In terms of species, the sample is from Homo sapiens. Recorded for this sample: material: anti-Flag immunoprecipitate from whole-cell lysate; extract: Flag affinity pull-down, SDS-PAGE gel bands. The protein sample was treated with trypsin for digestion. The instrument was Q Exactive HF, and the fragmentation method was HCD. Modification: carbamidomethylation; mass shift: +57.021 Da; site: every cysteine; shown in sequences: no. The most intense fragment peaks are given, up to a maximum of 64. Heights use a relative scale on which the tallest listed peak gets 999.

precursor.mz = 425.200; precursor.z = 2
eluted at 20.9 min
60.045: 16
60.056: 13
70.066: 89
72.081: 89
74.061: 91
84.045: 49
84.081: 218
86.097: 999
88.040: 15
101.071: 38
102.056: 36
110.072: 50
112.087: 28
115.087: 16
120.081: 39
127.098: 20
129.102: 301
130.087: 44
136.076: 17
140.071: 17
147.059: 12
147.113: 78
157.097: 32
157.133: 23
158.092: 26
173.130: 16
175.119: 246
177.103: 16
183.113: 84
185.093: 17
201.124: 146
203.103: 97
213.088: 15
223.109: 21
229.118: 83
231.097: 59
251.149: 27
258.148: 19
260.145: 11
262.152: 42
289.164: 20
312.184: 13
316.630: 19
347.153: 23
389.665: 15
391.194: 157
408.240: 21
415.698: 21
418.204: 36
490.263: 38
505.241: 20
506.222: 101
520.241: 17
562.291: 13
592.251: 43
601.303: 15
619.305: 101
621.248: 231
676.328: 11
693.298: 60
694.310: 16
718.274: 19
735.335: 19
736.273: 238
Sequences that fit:
#1 TEEVESR (99%)
Formula: C33H56N10O16
Calculated monoisotopic mass: 848.3876 Da
Share of listed intensity explained: 24%
Cleavages seen: 5 of 6
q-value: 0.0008
Species: Homo sapiens
Observed mass: 848.385 Da
Stretches of unproven order: T1-E2
Explained peaks: 60.045 [immonium S], 72.081 [immonium V], 74.061 [a1], 84.045 [immonium E-H2O], 102.056 [immonium E], 112.087 [immonium R-NH3], 158.092 [y1-NH3], 175.119 [y1], 203.103 [a2], 213.088 [b2-H2O], 231.097 [b2], 262.152 [y2], 391.194 [y3], 490.263 [y4], 619.305 [y5]